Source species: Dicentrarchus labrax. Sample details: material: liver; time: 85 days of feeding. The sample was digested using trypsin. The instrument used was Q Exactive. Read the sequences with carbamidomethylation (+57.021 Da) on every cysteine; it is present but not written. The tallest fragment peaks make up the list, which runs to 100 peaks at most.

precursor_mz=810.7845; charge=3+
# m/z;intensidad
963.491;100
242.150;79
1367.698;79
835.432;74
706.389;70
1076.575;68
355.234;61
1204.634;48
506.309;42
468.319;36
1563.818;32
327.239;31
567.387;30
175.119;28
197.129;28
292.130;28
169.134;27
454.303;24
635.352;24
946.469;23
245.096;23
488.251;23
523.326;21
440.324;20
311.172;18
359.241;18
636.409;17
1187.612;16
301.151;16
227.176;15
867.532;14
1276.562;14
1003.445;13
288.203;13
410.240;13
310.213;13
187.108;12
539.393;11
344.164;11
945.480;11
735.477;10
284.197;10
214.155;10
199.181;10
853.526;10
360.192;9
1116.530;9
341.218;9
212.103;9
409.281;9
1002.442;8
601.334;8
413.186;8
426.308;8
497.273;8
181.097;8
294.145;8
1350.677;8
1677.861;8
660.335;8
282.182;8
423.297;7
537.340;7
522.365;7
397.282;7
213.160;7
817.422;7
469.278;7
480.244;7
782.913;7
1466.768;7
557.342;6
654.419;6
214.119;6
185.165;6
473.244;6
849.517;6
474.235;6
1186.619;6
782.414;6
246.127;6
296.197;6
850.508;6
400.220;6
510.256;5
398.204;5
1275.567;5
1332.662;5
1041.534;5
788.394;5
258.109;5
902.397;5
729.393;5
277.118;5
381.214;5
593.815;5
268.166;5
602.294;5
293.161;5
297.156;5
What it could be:
* AGIILVSVNPVYQLQEAEFALR - 99%
Elemental formula: C112H180N28O32 | Theoretical neutral mass: 2429.3318 Da | Precursor error: -0.1 ppm | Matched intensity: 80% | Source protein: Medium-chain acyl-CoA ligase ACSF2, mitochondrial (acsf2, A0A8C4DG55) | Protein positions: 144-165 | Protein's organism: Dicentrarchus labrax | Neutral mass: 2429.332 Da | Stretches of unproven order: A1-I3
Interpreted peaks: int. PV-CO = 169.13, y1 = 175.12, int. LV-CO = 185.17, int. VS = 187.11, int. PV = 197.13, int. II-CO = 199.18, int. NP = 212.10, int. LV = 213.16, int. VN = 214.12, a3 = 214.16, int. II = 227.18, b3 = 242.15, int. QE = 258.11, int. EF = 277.12, int. GII = 284.20, y2 = 288.20, int. YQ = 292.13, int. SVN = 301.15, int. VNP = 311.17, a4 = 327.24, b4 = 355.23, y3 = 359.24, int. PVY = 360.19, int. GIIL = 397.28, int. SVNP = 398.20, int. VSVN = 400.22, int. VNPV = 410.24, a5 = 440.32, b5 = 468.32, y8-H2O++ = 473.24, int. NPVY = 474.24, int. PVYQ = 488.25, y4 = 506.31, a6 = 539.39, b6 = 567.39, y10-H2O++ = 593.82, int. PVYQL = 601.33, y5 = 635.35, b7-H2O = 636.41, b7 = 654.42, y6 = 706.39, int. PVYQLQ = 729.39, b8-H2O = 735.48, y13++ = 782.41, y13++ isotope = 782.91, y7-H2O = 817.42, y7 = 835.43, b9-H2O = 849.52, b9-NH3 = 850.51, b9 = 867.53, y8-H2O = 945.48, y8-NH3 = 946.47, y8 = 963.49, y9 = 1076.58, y10-H2O = 1186.62, y10-NH3 = 1187.61, y10 = 1204.63, y11-NH3 = 1350.68, y11 = 1367.70, y12 = 1466.77, y13 = 1563.82, y14 = 1677.86